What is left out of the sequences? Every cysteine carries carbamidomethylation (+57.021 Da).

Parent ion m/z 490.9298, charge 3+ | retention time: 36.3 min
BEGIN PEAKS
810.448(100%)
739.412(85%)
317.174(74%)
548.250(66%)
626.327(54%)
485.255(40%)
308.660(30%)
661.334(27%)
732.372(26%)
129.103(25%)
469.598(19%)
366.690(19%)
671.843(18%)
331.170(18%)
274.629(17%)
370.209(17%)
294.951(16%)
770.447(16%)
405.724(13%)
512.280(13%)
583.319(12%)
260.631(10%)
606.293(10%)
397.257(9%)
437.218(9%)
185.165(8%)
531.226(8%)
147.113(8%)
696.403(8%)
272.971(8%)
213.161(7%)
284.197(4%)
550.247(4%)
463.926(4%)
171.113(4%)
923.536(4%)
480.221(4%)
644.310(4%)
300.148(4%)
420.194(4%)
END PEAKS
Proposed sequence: KSGM(ox)QIALNDHLK (confidence 0.99)
Elemental formula: C62H107N19O20S | Matched intensity: 74% | Protein match: Endothelin receptor type B (EDNRB, P24530) | Protein positions: 304-316 | Protein's organism: Homo sapiens | Measured neutral mass: 1469.768 Da
Ion assignments: [(810.448, "y7"), (739.412, "y6"), (548.250, "b5"), (626.327, "y5"), (485.255, "precursor-NH3+++"), (661.334, "b6"), (732.372, "b7"), (129.103, "y1-H2O"), (469.598, "precursor-CH4SO+++"), (366.690, "b7++"), (671.843, "y12++"), (331.170, "b6++"), (274.629, "b5++"), (370.209, "y6++"), (405.724, "y7++"), (512.280, "y4"), (606.293, "b11++"), (397.257, "y3"), (531.226, "b5-NH3"), (147.113, "y1"), (923.536, "y8"), (480.221, "int LNDH"), (644.310, "b6-NH3"), (420.194, "b4")]

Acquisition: The analysed material came from Homo sapiens. Proteolysis: trypsin. Precursor fragmentation: HCD.